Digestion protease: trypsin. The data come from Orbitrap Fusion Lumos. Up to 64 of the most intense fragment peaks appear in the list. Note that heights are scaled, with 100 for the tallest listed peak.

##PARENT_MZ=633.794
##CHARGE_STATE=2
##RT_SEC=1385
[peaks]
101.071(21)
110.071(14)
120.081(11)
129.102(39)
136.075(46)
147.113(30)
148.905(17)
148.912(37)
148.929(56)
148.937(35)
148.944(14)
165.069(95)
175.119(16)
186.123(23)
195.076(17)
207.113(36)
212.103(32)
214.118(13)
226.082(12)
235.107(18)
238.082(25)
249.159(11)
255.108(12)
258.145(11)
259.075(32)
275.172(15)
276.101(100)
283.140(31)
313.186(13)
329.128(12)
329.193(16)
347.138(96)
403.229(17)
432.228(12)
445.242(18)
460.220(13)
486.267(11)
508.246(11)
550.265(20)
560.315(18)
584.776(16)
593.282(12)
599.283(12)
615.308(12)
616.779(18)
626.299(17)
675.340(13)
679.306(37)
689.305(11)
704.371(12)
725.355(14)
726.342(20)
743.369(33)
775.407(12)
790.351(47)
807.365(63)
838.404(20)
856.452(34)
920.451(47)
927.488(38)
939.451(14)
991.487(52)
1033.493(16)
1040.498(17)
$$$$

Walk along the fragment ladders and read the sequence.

Precursor: m/z 633.794; charge: 2+; neutral mass: 1265.573 Da.

y ladder as read from the C-terminus, with water plus a proton (19.018) as the base:
y1 147.113: +128.095 = K
y2 275.172: +128.059 = Q
y3 403.229: +128.057 = Q
y4 550.265: +147.036 = M(+15.99)
y5 679.306: +129.041 = E
y6 807.365: +128.059 = Q
y7 920.451: +113.086 = L/I
y8 991.487: +71.036 = A
What is left from the last y ion to MH+: 275.09 = a gap, perhaps M(+15.99) + Q

b ladder (N-terminus first), start = proton (1.007):
b2 276.101: +275.094 = a gap, perhaps M(+15.99) + Q
b3 347.138: +71.037 = A
b4 460.220: +113.082 = L/I

Combined: [275.094]ALQEM[Oxidation]QQK. These steps give only the mass of each gap. Each L may be isoleucine.

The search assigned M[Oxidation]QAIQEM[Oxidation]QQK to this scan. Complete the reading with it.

M[Oxidation]Q accounts for the 275.094 gap (calc. 275.094).
Peptide mass: 1265.574 Da (calculated).

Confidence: 0.99
Peak assignments:
  147.11 y1
  275.17 y2
  403.23 y3
  550.27 y4
  679.31 y5
  807.37 y6
  920.45 y7
  991.49 y8
  276.10 b2
  347.14 b3
  460.22 b4
  129.10 y1-H2O
  258.15 y2-NH3
  486.27 y4-CH4SO
  615.31 y5-CH4SO
  743.37 y6-CH4SO
  856.45 y7-CH4SO
  927.49 y8-CH4SO
  212.10 b2-CH4SO
  259.08 b2-NH3
  283.14 b3-CH4SO
  329.13 b3-H2O
  432.23 a4
  313.19 internal QAI
  101.07 Q immonium